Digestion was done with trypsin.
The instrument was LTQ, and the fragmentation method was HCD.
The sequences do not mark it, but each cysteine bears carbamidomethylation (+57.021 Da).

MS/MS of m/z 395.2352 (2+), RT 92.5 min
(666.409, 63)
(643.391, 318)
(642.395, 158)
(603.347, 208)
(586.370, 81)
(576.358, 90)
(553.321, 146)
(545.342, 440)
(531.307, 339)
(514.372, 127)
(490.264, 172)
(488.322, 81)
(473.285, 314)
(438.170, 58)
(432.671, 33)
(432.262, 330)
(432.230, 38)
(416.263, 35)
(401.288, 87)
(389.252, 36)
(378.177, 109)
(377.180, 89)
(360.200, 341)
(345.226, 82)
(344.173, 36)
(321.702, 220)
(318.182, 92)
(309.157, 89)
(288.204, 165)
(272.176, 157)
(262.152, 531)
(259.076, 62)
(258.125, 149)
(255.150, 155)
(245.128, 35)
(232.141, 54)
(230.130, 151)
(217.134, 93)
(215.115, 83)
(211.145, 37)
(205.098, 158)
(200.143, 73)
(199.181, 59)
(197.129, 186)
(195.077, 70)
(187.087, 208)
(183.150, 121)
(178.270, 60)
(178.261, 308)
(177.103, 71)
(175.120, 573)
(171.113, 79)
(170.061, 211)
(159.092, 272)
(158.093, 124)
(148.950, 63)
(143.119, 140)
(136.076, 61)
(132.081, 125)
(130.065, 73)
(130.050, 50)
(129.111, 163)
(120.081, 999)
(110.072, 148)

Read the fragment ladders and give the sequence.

The precursor has m/z 395.2352 and charge 2+, which gives a neutral mass of 788.456 Da.

y series, reading in from the C-terminus, initial value water plus a proton (19.018):
y1 175.120: +156.102 = R
y2 288.204: +113.084 = L/I
y3 345.226: +57.022 = G
y4 432.262: +87.036 = S
y5 545.342: +113.080 = L/I
y6 642.395: +97.053 = P
Between the last y ion and the whole peptide (MH+): 147.07 = F

The peptide assignment is FPLSGLR, for which the calculated mass is 788.454 Da. The steps do not tell L from I, so the letters chosen there are not shown by the ladders.

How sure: high
Assigned peaks:
175.120: y1
288.204: y2
345.226: y3
432.262: y4
545.342: y5
642.395: y6
321.702: y6++
245.128: b2
158.093: y1-NH3
217.134: a2
120.081: F immonium
Another precursor seems to contribute: FGLAQLHQLR (3+), giving b2 205.098, b3 318.182, y3 416.263, y4 553.321, y5 666.409